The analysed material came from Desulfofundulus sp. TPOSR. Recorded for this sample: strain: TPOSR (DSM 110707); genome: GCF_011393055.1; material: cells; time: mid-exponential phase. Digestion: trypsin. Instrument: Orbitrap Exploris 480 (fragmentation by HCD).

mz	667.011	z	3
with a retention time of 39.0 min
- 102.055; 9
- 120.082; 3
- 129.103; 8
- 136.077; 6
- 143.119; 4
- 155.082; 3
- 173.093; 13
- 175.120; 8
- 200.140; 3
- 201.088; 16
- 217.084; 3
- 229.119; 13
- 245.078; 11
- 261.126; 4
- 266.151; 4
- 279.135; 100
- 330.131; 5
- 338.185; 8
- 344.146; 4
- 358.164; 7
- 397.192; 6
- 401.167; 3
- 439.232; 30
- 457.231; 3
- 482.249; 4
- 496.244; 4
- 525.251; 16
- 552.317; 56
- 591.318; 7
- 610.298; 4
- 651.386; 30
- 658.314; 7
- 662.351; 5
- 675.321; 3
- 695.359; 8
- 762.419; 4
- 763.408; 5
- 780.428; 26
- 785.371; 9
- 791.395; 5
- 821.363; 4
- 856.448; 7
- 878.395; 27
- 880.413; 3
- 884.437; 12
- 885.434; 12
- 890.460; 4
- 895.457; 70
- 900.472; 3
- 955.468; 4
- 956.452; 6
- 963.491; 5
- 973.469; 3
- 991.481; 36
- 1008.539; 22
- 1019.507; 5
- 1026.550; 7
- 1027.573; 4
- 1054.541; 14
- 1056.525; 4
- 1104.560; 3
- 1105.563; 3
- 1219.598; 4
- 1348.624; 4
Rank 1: AEEAKEYGIIDEVLTYR
ID confidence: high, 99%
Not ruled out: -
Calculated mass: 1997.9946 Da; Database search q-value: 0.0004; Source protein: ATP-dependent Clp protease proteolytic subunit (clpP, A0A1M6IYQ1); Neutral mass: 1998.011 Da; Cleavage: one end was not made by the enzyme; Order taken from the database: A1-E2, K5-E6
Fragment matches: 102.055 -> immonium E, 136.077 -> immonium Y, 173.093 -> a2, 175.120 -> y1, 200.140 -> internal-AK, 201.088 -> b2, 217.084 -> internal-DE-CO, 229.119 -> internal-ID, 245.078 -> internal-DE, 330.131 -> b3, 338.185 -> y2, 344.146 -> internal-DEV, 358.164 -> internal-IDE, 401.167 -> b4, 439.232 -> y3, 457.231 -> internal-IDEV, 496.244 -> b9^2, 552.317 -> y4, 610.298 -> b11^2, 651.386 -> y5, 658.314 -> b6, 662.351 -> y11-H2O^2, 762.419 -> y6-H2O, 763.408 -> y6-NH3, 780.428 -> y6, 821.363 -> b7, 878.395 -> b8, 895.457 -> y7, 973.469 -> b9-H2O, 991.481 -> b9, 1008.539 -> y8, 1104.560 -> b10, 1105.563 -> b10+i, 1219.598 -> b11, 1348.624 -> b12